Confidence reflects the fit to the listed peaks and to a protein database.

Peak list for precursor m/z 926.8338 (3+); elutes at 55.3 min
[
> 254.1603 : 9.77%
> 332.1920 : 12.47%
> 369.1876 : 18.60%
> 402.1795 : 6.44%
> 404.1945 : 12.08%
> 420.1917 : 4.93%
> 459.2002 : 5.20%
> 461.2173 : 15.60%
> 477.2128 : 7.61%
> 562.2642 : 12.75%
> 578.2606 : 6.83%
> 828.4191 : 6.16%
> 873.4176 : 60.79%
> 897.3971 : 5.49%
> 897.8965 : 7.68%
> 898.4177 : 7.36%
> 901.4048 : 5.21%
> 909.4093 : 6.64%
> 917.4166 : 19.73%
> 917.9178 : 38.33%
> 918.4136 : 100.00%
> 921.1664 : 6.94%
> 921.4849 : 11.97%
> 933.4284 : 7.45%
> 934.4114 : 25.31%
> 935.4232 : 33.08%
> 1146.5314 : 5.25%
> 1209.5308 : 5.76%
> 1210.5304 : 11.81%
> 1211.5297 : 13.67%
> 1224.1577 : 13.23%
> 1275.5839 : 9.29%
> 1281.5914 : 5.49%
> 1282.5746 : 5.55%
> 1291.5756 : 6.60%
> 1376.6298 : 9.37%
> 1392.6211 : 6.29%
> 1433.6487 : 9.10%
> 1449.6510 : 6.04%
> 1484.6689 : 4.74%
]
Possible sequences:
1) RELVSGSTPGAAAAAAASARPVGVALDGGAK | toss-up, 60%
Neutral mass: 2777.480 Da
Peak assignments:
- 332.1920: y4
- 921.1664: p-17^3
- 1224.1577: b27^2

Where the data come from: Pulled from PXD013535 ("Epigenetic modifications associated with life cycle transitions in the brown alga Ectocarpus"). The material is from Ectocarpus siliculosus. Recorded for this sample: strain: Ec32; material: histones from isolated nuclei; extract: acid-extracted histones, SDS-PAGE gel band, protease digest. Peptides were produced with trypsin as the protease. The spectra come from Q Exactive HF-X, and fragmentation was by HCD.